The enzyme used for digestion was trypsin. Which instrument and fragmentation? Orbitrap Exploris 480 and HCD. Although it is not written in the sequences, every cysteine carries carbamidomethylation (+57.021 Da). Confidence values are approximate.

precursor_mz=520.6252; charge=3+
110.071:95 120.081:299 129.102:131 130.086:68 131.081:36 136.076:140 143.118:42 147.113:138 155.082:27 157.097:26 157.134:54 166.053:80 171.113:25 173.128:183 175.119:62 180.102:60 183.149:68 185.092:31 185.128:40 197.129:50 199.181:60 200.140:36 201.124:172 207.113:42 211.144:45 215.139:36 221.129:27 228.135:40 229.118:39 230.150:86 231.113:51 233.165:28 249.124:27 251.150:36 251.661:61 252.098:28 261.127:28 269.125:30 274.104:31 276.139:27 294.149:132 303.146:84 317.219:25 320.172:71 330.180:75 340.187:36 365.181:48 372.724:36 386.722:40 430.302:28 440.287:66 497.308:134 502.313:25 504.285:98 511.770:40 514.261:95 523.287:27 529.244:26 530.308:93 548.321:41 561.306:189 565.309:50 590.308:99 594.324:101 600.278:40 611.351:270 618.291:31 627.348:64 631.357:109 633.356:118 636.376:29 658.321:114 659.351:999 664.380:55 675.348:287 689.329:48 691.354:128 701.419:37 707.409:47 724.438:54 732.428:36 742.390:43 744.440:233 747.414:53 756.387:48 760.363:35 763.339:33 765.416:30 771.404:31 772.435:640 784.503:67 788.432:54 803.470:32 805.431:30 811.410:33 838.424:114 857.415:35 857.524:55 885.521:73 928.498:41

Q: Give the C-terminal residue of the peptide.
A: Lysine (K)

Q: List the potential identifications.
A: YRPLEIINGPLM(+15.99)K
Conf.: very high, 99%
Next best: none close

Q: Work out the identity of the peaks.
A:
659.351  b5
772.435  b6
675.348  y6
611.351  y6-64
744.440  a6
561.306  y5
136.076  Imm-Y
147.113  y1
497.308  y5-64
294.149  y2
129.102  y1-18
658.321  y6-17
631.357  a5
504.285  y4
530.308  b4
230.150  y2-64
303.146  b2-17
330.180  b5^2
885.521  b7
320.172  b2
130.086  y1-17
440.287  y4-64
857.524  a7
788.432  y7
724.438  y7-64
386.722  b6^2
340.187  int. PLE
771.404  y7-17
269.125  int. NGP
276.139  y2-18
502.313  a4